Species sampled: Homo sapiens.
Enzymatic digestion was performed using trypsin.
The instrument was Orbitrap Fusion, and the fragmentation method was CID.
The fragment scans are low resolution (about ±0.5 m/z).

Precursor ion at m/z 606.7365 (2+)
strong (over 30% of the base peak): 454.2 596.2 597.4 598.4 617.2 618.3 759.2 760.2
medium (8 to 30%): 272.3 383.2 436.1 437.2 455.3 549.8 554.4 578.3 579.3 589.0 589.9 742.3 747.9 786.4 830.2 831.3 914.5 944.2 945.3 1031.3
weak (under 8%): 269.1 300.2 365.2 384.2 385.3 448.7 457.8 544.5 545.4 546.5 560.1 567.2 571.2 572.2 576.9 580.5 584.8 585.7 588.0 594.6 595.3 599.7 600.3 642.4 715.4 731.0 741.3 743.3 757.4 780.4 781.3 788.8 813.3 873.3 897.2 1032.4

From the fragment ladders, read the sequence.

Precursor record: m/z 606.7365 | charge 2+ | neutral mass 1211.458 Da.

y-ion ladder, read starting at the C-terminus, from H2O plus a proton (19.018):
y2 269.1: +250.1 = a mass that would fit H + L/I, or S + Y
y3 383.2: +114.1 = N
y4 454.2: +71.0 = A
y5 617.2: +163.0 = Y
y6 780.4: +163.2 = Y
What is left from the last y ion to MH+: 432.1 = an unresolved gap

The b series is read from the N-terminus and starts from a proton (1.007):
b? 596.2: +595.2 = an unresolved gap
b? 759.2: +163.0 = Y
b? 830.2: +71.0 = A
b? 944.2: +114.0 = N
b? 1031.3: +87.1 = S
From the final b ion to the whole peptide (MH+ minus water): 163.2 = Y

That gives <gap 432.1>YYANSY; these steps do not settle the rest.

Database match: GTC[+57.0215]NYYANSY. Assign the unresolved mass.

- GTC[+57.0215]N: calculated 432.143, observed 432.1
Peptide mass: 1211.455 Da (calculated).

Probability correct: 0.99
Peaks accounted for:
269.1 → y2
365.2 → y3-H2O
383.2 → y3
384.2 → y3 isotope
436.1 → y4-H2O
454.2 → y4
455.3 → y4 isotope
596.2 → b5
597.4 → precursor-H2O^2+
617.2 → y5
618.3 → y5 isotope
742.3 → b6-NH3
743.3 → b6-NH3 isotope
759.2 → b6
760.2 → b6 isotope
780.4 → y6
781.3 → y6 isotope
813.3 → b7-NH3
830.2 → b7
831.3 → b7 isotope
944.2 → b8
1031.3 → b9
1032.4 → b9 isotope